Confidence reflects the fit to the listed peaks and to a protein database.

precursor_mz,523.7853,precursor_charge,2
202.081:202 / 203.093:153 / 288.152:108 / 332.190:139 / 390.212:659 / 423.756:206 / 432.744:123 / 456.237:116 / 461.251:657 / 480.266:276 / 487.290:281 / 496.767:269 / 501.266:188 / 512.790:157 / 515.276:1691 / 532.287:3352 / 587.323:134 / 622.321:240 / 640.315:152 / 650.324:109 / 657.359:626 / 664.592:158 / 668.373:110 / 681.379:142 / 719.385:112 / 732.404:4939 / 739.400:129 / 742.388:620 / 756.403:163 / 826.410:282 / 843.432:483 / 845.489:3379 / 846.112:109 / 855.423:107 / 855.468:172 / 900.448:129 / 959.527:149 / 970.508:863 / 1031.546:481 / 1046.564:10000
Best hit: SNIK[Lactyl]AAWGK (prob. 0.90)
Modifications: lactylation on K4 | Precursor mass error: +0.4 ppm | Matched intensity: 83% | Bond coverage: 8 of 8 | Observed mass: 1045.556 Da | Residues the ladder does not order: none
What each peak is:
390.212  y3+ +WGK
461.251  y4+ +A
532.287  y5+ +A
732.404  y6+ +K[Lactyl]
845.489  y7+ +I
959.527  y8+ +N
480.266  y8++
202.081  b2+ +SN
515.276  b4+ +IK[Lactyl]
657.359  b6+ +AA
843.432  b7+ +W
900.448  b8+ +G
826.410  b7-NH3+
1046.564  p+

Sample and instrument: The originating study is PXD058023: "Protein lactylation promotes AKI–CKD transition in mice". The sample under study is from Mus musculus. Conditions of this sample: material: kidney. Proteins were cut into peptides with trypsin. Tandem mass spectra were obtained on timsTOF Pro. Charge deconvolution was applied to those fragments whose charge was readable.